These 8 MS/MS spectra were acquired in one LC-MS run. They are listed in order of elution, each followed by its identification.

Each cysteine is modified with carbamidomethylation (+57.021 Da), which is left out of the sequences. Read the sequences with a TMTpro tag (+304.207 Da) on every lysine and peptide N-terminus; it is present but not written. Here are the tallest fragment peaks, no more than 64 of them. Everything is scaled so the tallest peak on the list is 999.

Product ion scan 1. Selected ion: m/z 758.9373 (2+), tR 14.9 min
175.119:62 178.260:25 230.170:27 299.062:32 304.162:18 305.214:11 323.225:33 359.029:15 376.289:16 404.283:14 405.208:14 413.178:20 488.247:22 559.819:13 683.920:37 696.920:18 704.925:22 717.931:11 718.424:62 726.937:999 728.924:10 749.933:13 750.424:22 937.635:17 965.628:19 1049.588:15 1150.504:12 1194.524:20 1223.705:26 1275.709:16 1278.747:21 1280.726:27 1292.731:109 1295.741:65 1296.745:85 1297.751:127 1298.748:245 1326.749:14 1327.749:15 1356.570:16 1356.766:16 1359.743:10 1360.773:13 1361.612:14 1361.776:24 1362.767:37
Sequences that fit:
1. VKEM(+15.99)TER (high)
Monoisotopic mass: 1515.8576 Da
Precursor mass error: +1.6 ppm
Measured neutral mass: 1515.860 Da
Annotation: 726.94 precursor-CH4SO++; 175.12 y1; 750.42 precursor-NH3++; 488.25 y4-CH4SO; 1278.75 b6-CH4SO; 965.63 b3; 304.16 y2; 937.64 a3; 376.29 a1; 1049.59 y6-CH4SO; 405.21 y3; 404.28 b1; 749.93 precursor-H2O++; 305.21 whole tag

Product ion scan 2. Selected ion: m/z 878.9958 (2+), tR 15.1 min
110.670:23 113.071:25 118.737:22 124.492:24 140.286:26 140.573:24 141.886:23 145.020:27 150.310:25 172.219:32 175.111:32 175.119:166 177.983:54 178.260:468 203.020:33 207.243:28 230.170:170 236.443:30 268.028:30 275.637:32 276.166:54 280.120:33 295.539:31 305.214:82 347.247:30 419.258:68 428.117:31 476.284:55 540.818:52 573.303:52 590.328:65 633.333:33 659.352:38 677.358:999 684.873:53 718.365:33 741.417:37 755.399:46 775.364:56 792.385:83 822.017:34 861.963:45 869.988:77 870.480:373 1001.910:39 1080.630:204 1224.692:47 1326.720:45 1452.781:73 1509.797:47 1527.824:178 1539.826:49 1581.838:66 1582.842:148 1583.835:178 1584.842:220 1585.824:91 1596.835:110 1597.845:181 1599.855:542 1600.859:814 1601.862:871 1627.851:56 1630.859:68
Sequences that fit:
1. NNKDSNSLTR (very high)
Monoisotopic mass: 1755.9725 Da
Precursor mass error: +2.6 ppm
Protein: Fibrinogen alpha chain (Fga, E9PV24)
Measured neutral mass: 1755.977 Da
Annotation: 677.36 y6; 870.48 precursor-NH3++; 1080.63 b4; 175.12 y1; 792.39 y7; 305.21 whole tag; 869.99 precursor-H2O++; 419.26 b1; 590.33 y5; 775.36 y7-NH3; 476.28 y4; 276.17 y2; 684.87 b7++; 573.30 y5-NH3; 1224.69 y8; 659.35 y6-H2O; 741.42 b8++

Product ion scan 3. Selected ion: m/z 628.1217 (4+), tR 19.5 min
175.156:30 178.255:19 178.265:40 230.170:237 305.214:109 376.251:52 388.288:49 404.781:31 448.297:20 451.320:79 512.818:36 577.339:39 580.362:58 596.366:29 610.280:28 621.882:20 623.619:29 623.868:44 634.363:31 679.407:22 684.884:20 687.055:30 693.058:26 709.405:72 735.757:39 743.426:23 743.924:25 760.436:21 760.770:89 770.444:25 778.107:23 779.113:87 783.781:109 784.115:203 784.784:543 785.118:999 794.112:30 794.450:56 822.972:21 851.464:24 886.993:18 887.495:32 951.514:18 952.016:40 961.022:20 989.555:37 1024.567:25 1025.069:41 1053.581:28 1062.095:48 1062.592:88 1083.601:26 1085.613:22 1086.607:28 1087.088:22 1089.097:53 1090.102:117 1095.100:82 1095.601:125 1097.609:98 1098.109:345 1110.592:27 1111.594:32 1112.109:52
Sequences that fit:
1. AKSEENTKEEK (high)
Monoisotopic mass: 2508.4542 Da
Precursor mass error: +1.4 ppm
Protein: Hsc70-interacting protein (St13, Q99L47)
Measured neutral mass: 2508.458 Da
Annotation: 305.21 whole tag; 451.32 y1; 709.41 y3; 580.36 y2; 376.25 b1; 623.87 precursor-NH3++++; 577.34 b5++; 512.82 b4++; 404.78 b2++; 634.36 b6++; 687.06 b10+++; 623.62 precursor-H2O++++; 743.92 y7++ isotope; 851.46 y9++; 743.43 y7++; 448.30 b3++; 684.88 b7++; 621.88 y5++

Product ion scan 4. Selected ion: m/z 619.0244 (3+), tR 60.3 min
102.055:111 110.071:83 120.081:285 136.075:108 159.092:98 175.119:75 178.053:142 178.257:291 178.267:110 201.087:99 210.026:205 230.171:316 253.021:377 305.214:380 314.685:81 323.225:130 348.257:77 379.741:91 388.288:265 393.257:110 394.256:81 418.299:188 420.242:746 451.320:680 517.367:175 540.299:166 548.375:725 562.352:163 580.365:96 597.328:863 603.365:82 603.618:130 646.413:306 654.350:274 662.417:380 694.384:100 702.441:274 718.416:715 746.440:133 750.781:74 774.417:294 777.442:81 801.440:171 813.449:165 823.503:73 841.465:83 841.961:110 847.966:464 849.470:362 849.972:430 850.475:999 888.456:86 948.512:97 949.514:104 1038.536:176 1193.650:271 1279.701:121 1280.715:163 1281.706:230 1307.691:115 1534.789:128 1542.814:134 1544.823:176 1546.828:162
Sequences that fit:
1. DIREFIDNPK (very high)
Monoisotopic mass: 1854.0496 Da
Precursor mass error: +0.9 ppm
Protein: Mitochondrial chaperone BCS1 (Bcs1l, Q9CZP5)
Measured neutral mass: 1854.051 Da
Annotation: 597.33 b7++; 420.24 b1; 548.38 y2; 718.42 y9++; 451.32 y1; 662.42 y3; 305.21 whole tag; 120.08 immonium F; 654.35 b8++; 1193.65 b7; 801.44 b4-NH3; 1279.70 a8; 1307.69 b8; 102.06 immonium E; 949.51 b5-NH3 isotope; 948.51 b5-NH3; 777.44 y4

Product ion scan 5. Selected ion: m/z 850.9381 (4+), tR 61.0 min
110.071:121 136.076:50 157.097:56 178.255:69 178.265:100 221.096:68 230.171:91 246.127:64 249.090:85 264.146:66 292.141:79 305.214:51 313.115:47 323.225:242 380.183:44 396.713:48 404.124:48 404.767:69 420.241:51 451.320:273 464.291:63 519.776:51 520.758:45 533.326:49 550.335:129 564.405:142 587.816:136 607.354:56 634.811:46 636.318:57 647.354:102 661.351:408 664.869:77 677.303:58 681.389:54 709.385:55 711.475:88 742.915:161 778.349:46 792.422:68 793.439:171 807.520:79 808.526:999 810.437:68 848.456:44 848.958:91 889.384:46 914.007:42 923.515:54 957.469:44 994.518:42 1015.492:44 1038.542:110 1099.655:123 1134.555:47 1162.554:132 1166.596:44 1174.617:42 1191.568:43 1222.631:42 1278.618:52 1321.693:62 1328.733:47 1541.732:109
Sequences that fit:
1. M(+15.99)TPSGYTLDQCIQTGVDNPGHPFIK (high)
Monoisotopic mass: 3399.7088 Da
Precursor mass error: +4.2 ppm
Protein: Creatine kinase S-type, mitochondrial (Ckmt2, Q6P8J7)
Measured neutral mass: 3399.723 Da
Annotation: 808.53 y4; 451.32 y1; 793.44 y12++; 742.92 y11++; 564.41 y2; 550.34 y7++; 1099.66 y7; 110.07 immonium H; 848.96 y13-NH3++; 711.48 y3; 292.14 int PGH; 664.87 y9++; 404.77 y4++; 157.10 int GV; 607.35 y8++; 305.21 whole tag; 136.08 immonium Y; 404.12 int DQC; 1328.73 y9; 957.47 b6; 848.46 y13-H2O++; 994.52 b7-CH4SO; 1222.63 y19++; 914.01 y14++

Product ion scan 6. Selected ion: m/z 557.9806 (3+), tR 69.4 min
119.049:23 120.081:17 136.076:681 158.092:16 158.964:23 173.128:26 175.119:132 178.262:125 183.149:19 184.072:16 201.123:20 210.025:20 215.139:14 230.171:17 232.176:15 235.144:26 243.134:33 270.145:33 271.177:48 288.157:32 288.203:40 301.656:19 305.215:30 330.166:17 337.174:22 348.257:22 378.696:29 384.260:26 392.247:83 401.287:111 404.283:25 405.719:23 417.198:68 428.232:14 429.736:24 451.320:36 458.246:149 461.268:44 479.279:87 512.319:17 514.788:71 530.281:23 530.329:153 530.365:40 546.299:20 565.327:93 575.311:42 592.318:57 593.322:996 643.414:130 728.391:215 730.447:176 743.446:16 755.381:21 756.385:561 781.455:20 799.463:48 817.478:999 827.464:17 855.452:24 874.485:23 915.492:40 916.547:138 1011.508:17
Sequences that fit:
1. SSNYVSSLEILR (very high)
Monoisotopic mass: 1670.9164 Da
Precursor mass error: +2.1 ppm
Protein: Titin (Ttn, A2ASS6)
Measured neutral mass: 1670.920 Da
Annotation: 817.48 y7; 593.32 b3; 136.08 immonium Y; 756.39 b4; 728.39 a4; 730.45 y6; 530.33 y4; 916.55 y8; 175.12 y1; 643.41 y5; 401.29 y3; 565.33 a3; 479.28 b2; 392.25 b1; 417.20 int SSLE; 271.18 y2-NH3; 799.46 y7-H2O; 461.27 b2-H2O; 575.31 b3-H2O; 288.20 y2; 270.15 int SSL-H2O; 243.13 int LE; 288.16 int SSL; 305.22 whole tag; 173.13 int SL-CO; 384.26 y3-NH3; 855.45 b5; 201.12 int SL; 827.46 a5; 1011.51 b7-H2O; 330.17 int SLE; 512.32 y4-H2O; 158.09 y1-NH3; 215.14 int LE-CO

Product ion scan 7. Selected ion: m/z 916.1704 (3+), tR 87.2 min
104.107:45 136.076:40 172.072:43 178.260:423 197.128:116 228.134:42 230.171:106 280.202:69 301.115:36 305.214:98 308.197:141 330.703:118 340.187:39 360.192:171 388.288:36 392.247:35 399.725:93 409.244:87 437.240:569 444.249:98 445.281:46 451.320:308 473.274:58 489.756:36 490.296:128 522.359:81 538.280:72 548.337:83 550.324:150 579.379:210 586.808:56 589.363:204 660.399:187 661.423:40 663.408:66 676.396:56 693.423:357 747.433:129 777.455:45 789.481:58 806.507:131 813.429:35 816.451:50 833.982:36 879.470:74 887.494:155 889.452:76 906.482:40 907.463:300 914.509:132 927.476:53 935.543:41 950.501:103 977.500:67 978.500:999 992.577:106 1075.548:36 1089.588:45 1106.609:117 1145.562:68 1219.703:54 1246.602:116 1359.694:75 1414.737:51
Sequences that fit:
1. GQVASCAPPLEILNGEINGAK (very high)
Monoisotopic mass: 2745.4980 Da
Precursor mass error: -3.2 ppm
Protein: Complement factor H (Cfh, P06909)
Measured neutral mass: 2745.489 Da
Annotation: 978.50 b7; 437.24 int PPLE; 693.42 y4; 451.32 y1; 907.46 b6; 579.38 y3; 589.36 b3; 660.40 b4; 550.32 int PPLEI; 308.20 int PPL; 806.51 y5; 747.43 b5; 490.30 b2; 1106.61 y8; 992.58 y7; 950.50 a7; 305.21 whole tag; 522.36 y2; 889.45 b6-H2O; 879.47 a6; 663.41 int PPLEIL; 473.27 b2-NH3; 789.48 y5-NH3; 676.40 y4-NH3; 1219.70 y9; 1414.74 b11; 1089.59 y8-NH3; 172.07 int NG; 228.13 int QV; 935.54 y6; 340.19 int PLE; 301.12 int NGE; 1075.55 b8

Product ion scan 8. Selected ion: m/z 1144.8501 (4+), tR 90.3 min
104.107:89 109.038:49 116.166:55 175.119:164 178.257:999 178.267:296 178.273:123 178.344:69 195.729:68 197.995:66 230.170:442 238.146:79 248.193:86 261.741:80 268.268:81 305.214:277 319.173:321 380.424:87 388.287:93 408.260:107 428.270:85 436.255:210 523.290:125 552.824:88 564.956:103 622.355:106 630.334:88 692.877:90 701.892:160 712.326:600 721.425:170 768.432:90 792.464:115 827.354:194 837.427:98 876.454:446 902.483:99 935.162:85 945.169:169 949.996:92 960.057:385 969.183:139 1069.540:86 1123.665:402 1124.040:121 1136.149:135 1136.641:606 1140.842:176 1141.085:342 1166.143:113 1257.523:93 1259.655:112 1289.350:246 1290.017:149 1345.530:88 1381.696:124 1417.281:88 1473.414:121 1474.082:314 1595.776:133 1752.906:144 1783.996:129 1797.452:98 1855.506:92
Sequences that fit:
1. MSVVAPVREEYADFKPFEQAWEVKDTYEGSR (very high)
Monoisotopic mass: 4575.3566 Da
Precursor mass error: +3.2 ppm
Protein: Reticulon-4 (Rtn4, Q99P72)
Measured neutral mass: 4575.371 Da
Annotation: 712.33 y6; 876.45 b13++; 319.17 y3; 305.21 whole tag; 436.26 b1; 827.35 y7; 721.43 b4; 175.12 y1; 701.89 b10++; 523.29 b2; 792.46 b5; 1166.14 b15++; 1259.66 y8; 408.26 a1; 622.36 b3; 837.43 y11++; 950.00 b14++; 692.88 b10-H2O++; 630.33 y8++

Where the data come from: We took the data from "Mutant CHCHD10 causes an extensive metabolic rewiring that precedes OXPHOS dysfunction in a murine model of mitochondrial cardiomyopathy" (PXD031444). Sample species: Mus musculus. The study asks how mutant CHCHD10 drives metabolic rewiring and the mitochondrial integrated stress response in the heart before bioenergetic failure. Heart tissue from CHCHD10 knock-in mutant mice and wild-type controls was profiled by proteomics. Sample details: material: heart. Cleaved with trypsin. The mass spectrometer used was Orbitrap Fusion Lumos, with HCD as the fragmentation method.